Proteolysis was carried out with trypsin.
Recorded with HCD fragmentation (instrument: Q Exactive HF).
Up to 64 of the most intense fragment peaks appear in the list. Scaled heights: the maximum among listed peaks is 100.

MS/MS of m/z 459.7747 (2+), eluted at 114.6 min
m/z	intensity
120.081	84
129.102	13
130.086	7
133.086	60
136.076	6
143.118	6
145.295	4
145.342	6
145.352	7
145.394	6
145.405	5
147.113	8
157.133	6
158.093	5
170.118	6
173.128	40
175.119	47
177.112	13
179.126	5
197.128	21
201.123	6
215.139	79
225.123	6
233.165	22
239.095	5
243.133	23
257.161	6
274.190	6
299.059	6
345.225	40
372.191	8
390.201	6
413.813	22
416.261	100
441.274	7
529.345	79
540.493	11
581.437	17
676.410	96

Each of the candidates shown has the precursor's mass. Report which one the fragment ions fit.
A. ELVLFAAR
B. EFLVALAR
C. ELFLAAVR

C, peptide ELFLAAVR. Looking at matched b and y ions, we get 3 for A, 3 for B and 8 for C.

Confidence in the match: 99%
Peak assignments: y1 175.119 | y2 274.190 | y3 345.225 | y4 416.261 | y5 529.345 | y6 676.410 | b2 243.133 | b3 390.201 | y1-NH3 158.093 | y2-NH3 257.161 | b2-H2O 225.123 | b3-H2O 372.191 | a2 215.139 | F immonium 120.081